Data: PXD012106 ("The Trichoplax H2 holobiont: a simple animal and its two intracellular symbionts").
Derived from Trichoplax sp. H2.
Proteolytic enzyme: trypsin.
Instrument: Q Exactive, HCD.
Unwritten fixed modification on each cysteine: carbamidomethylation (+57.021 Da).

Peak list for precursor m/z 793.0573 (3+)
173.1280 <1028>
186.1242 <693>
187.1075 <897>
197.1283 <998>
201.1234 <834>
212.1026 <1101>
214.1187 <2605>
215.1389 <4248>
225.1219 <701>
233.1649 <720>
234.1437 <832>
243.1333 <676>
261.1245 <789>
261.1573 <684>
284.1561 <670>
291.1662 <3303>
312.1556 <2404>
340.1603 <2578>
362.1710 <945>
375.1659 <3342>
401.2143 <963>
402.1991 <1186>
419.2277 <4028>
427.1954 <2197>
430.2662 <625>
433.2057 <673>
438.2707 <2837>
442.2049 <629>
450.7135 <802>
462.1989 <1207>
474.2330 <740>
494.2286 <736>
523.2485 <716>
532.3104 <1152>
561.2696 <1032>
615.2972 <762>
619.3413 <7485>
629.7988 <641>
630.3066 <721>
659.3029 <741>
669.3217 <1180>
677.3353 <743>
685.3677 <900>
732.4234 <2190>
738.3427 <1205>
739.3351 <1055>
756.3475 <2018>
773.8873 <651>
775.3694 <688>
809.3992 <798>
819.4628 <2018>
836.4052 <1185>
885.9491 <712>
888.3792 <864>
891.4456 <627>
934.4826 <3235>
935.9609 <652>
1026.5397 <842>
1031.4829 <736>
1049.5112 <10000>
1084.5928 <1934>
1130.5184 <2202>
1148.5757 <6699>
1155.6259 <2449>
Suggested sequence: EISPNQSPYNVVDDSISIQGSK (secure)
Elemental formula: C101H161N27O39
Monoisotopic mass: 2376.1445 Da
Mass error: +2.3 ppm
Matched intensity: 73%
Cleavages seen: 14 of 21
Source protein: Neutral alpha-glucosidase AB (TRIADDRAFT_37096, B3RJS4)
Position in protein: 48-69
Measured neutral mass: 2376.150 Da
Stretches of unproven order: E1-I2, S3-Q6, P8-N10, S21-K22
Peak assignments: {"234.14": "y2", "291.17": "y3", "419.23": "y4", "532.31": "y5", "619.34": "y6", "732.42": "y7", "819.46": "y8", "934.48": "y9", "1049.51": "y10", "1148.58": "y11", "243.13": "b2", "669.32": "b6", "756.35": "b7", "1130.52": "b10", "401.21": "y4-H2O", "402.20": "y4-NH3", "1031.48": "y10-H2O", "225.12": "b2-H2O", "312.16": "b3-H2O", "523.25": "b5-H2O", "738.34": "b7-H2O", "739.34": "b7-NH3", "215.14": "a2", "173.13": "internal IS-CO", "186.12": "internal NV-CO", "201.12": "internal IS", "212.10": "internal PN", "214.12": "internal NV", "261.12": "internal PY", "340.16": "internal PNQ", "375.17": "internal PYN", "427.20": "internal SPNQ", "462.20": "internal SPYN", "474.23": "internal PYNV"}